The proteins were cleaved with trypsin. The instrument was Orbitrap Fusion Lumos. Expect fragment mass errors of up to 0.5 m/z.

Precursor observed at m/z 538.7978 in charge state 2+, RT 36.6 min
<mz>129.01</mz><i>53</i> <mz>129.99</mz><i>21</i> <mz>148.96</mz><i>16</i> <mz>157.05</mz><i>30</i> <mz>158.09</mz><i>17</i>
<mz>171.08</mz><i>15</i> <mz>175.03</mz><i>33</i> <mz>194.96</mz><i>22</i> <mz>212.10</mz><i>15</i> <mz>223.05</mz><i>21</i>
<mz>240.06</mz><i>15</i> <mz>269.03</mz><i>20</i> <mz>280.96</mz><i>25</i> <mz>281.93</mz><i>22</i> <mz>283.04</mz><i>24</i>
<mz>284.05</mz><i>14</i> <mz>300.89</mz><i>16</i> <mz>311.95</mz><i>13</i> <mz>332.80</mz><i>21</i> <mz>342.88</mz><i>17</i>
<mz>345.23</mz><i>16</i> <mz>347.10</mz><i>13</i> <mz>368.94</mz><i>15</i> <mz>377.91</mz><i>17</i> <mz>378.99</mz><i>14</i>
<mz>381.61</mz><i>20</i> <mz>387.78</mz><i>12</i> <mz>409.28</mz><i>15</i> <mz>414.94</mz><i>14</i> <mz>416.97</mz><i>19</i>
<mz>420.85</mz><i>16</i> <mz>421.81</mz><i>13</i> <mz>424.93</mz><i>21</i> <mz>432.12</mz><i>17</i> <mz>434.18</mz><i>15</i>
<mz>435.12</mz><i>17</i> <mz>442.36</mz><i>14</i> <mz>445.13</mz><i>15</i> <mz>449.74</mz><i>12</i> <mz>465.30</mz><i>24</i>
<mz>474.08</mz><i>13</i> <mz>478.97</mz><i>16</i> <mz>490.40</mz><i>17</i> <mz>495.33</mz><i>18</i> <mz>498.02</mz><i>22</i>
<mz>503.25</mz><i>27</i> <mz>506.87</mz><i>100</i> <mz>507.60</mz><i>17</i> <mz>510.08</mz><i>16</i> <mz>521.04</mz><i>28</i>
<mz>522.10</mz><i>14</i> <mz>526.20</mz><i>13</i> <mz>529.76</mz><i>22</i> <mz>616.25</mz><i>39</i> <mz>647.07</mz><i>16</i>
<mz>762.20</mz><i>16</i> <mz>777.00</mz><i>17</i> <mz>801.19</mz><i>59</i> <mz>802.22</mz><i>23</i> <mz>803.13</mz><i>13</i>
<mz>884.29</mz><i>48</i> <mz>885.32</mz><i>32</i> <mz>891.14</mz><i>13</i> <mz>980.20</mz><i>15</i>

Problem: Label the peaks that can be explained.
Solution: y1 +R 175.03, y3 +GI 345.23, y4 +S 432.12, y5 +A 503.25, y6 +L 616.25, y8 +GQ 801.19, y1-H2O 157.05, b9-H2O 884.29, p-H2O^2+ 529.76, y8 M+1 802.22, b9-H2O M+1 885.32

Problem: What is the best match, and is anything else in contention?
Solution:
1. KM(+15.99)GQLASGIR, 99%

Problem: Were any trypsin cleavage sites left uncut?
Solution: 1, on the C-terminal side of K1.